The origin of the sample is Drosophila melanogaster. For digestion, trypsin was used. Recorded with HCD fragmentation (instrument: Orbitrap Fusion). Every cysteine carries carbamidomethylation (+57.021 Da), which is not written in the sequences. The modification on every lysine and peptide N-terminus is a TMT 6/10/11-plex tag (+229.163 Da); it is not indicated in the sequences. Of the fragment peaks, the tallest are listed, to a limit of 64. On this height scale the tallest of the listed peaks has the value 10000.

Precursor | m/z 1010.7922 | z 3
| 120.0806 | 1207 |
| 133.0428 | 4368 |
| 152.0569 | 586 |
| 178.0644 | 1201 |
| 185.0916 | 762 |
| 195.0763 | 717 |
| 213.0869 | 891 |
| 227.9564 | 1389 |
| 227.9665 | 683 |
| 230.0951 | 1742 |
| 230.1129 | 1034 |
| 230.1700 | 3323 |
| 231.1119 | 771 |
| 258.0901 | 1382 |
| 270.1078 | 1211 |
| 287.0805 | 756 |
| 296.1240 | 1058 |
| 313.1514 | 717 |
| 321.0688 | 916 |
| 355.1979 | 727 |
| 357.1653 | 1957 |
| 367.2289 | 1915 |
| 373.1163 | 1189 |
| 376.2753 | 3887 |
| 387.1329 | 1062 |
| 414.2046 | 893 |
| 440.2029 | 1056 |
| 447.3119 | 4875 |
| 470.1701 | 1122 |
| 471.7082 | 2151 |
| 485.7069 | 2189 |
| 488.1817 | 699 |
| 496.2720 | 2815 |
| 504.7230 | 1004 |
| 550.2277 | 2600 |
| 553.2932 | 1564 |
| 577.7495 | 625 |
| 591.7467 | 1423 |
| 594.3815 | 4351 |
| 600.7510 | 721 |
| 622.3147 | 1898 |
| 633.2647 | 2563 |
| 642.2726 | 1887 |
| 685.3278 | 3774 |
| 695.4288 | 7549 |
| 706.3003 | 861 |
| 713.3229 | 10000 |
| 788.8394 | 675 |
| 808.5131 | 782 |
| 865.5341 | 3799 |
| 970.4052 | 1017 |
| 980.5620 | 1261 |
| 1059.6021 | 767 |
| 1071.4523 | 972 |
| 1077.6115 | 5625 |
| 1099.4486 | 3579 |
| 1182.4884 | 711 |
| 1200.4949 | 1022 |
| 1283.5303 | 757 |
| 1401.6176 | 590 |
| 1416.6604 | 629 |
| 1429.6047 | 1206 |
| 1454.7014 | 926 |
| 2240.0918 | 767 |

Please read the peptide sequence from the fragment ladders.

The precursor at m/z 1010.7922 with charge 3+ has a neutral mass of 3029.355 Da.

The y ions, taken from the C-terminus, build up from water plus a proton (19.018):
y1 376.2753: +357.2575 = K(+229.16)
y2 447.3119: +71.0366 = A
y3 594.3815: +147.0696 = F
y4 695.4288: +101.0473 = T
y5 808.5131: +113.0843 = L/I
y6 865.5341: +57.0210 = G
y7 980.5620: +115.0279 = D
y8 1077.6115: +97.0495 = P
y? 1454.7014: +377.0899 = a gap of unknown composition
Whole peptide (MH+) minus the last y ion: 1575.66 = a gap of unknown composition

b series, reading in from the N-terminus, initial value a proton (1.007):
b1 367.2289: +366.2216 = H with the terminal +229.16
b2 496.2720: +129.0431 = E
b3 553.2932: +57.0212 = G
b4 713.3229: +160.0297 = C(+57.02)
b6 970.4052: +257.0823 = a gap that fits C(+57.02) + P, or E + Q (order open)
b7 1099.4486: +129.0434 = E
b8 1200.4949: +101.0463 = T
b10 1429.6047: +229.1098 = a gap that fits Q + T (order open)

Given the precursor mass, the b ion at 1429.6047 and the y ion at 1454.7014 break bonds that are 147.06 apart: F

What the steps support is HEGC[257.0823]ET[229.1098]F[377.0899]PDGLTFAK; they leave the rest open. I and L are not distinguished.

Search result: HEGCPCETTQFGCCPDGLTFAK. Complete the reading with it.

- PC[Carbamidomethyl]: calculated 257.083, observed 257.0823
- TQ: calculated 229.106, observed 229.1098
- GC[Carbamidomethyl]C[Carbamidomethyl]: calculated 377.083, observed 377.0899
The whole peptide comes to 3029.355 Da, against 3029.355 measured.

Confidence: 99%
Labelled peaks: 376.2753 [y1]; 447.3119 [y2]; 594.3815 [y3]; 695.4288 [y4]; 808.5131 [y5]; 865.5341 [y6]; 980.5620 [y7]; 1077.6115 [y8]; 1454.7014 [y11]; 367.2289 [b1]; 496.2720 [b2]; 553.2932 [b3]; 713.3229 [b4]; 357.1653 [b4²⁺]; 970.4052 [b6]; 485.7069 [b6²⁺]; 1099.4486 [b7]; 550.2277 [b7²⁺]; 1200.4949 [b8]; 600.7510 [b8²⁺]; 1429.6047 [b10]; 788.8394 [b11²⁺]; 1059.6021 [y8-H2O]; 1182.4884 [b8-H2O]; 591.7467 [b8-H2O²⁺]; 1283.5303 [b9-H2O]; 642.2726 [b9-H2O²⁺]; 706.3003 [b10-H2O²⁺]; 685.3278 [a4]; 1071.4523 [a7]; 185.0916 [PD-CO internal]; 213.0869 [PD internal]; 230.0951 [CP-CO internal]; 230.1129 [TQ internal]; 258.0901 [CP internal]; 270.1078 [PDG internal]; 321.0688 [CC internal]; 373.1163 [CPD internal]; 387.1329 [PCE internal]; 488.1817 [PCET internal]; 120.0806 [imm F]; 133.0428 [imm C(cam)]; 230.1700 [whole tag]